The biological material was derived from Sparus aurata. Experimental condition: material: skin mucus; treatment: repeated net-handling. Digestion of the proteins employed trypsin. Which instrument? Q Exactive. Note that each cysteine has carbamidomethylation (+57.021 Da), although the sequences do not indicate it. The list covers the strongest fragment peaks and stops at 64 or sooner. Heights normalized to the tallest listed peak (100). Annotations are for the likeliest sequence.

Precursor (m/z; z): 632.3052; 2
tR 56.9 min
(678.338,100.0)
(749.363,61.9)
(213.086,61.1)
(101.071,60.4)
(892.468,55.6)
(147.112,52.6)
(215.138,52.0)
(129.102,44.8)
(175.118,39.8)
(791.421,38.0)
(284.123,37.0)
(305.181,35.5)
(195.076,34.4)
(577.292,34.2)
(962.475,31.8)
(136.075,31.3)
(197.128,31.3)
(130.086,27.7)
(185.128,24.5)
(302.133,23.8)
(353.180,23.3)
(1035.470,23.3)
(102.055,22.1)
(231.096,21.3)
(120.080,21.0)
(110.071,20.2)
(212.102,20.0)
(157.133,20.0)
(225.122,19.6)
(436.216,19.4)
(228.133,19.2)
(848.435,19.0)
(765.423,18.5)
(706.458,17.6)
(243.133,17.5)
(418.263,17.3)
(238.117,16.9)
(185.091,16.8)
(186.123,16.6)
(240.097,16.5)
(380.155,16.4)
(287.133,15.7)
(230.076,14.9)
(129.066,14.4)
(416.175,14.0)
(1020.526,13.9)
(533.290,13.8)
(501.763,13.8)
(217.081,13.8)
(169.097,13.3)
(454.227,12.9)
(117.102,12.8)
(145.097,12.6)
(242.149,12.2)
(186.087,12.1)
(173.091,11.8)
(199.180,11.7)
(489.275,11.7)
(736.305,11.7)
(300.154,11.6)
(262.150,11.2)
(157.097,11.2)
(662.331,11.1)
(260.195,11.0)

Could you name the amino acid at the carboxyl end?
K (lysine).

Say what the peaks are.
147.112 -> y1; 305.181 -> y3; 418.263 -> y4; 533.290 -> y5; 662.331 -> y6; 749.363 -> y7; 848.435 -> y8; 962.475 -> y9; 231.096 -> b2; 302.133 -> b3; 416.175 -> b4; 129.102 -> y1-H2O; 130.086 -> y1-NH3; 213.086 -> b2-H2O; 284.123 -> b3-H2O; 102.055 -> a1; 287.133 -> TAN internal

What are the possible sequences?
(+42.01)-STANVSEDISAK
ID confidence: confident, 99%
Alternative assignments: none found

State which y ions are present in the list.
y1, y3, y4, y5, y6, y7, y8 and y9.